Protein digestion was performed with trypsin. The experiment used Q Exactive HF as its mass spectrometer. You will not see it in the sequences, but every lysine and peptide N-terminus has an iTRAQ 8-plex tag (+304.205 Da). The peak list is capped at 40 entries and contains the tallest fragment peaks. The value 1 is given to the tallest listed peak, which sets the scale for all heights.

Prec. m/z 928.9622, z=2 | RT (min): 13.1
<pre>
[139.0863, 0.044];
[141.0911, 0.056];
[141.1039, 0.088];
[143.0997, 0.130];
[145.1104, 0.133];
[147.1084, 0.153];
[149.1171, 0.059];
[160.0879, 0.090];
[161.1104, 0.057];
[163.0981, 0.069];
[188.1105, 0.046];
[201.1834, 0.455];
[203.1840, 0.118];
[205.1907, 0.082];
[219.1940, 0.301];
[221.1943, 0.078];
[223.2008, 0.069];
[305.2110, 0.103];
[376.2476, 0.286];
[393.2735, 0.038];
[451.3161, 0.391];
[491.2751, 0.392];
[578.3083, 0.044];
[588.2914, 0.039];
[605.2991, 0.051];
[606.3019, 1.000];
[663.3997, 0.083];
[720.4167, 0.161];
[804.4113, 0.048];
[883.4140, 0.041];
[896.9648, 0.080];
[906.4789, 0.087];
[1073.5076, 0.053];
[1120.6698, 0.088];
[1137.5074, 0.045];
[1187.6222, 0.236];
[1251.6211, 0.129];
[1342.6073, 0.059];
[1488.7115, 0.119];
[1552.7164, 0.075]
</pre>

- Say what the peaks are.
  y1 (451.3161); y3 (663.3997); y4 (720.4167); y6 (906.4789); y9 (1251.6211); b1 (376.2476); b2 (491.2751); b3 (606.3019); b5 (804.4113); b8 (1137.5074); y9-CH4SO (1187.6222); b3-H2O (588.2914); b8-CH4SO (1073.5076); b11-CH4SO (1342.6073); a3 (578.3083); p-CH4SO^2+ (896.9648); whole tag (305.2110)

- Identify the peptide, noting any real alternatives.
  ADDPTM[Oxidation]GEGPDK (0.99)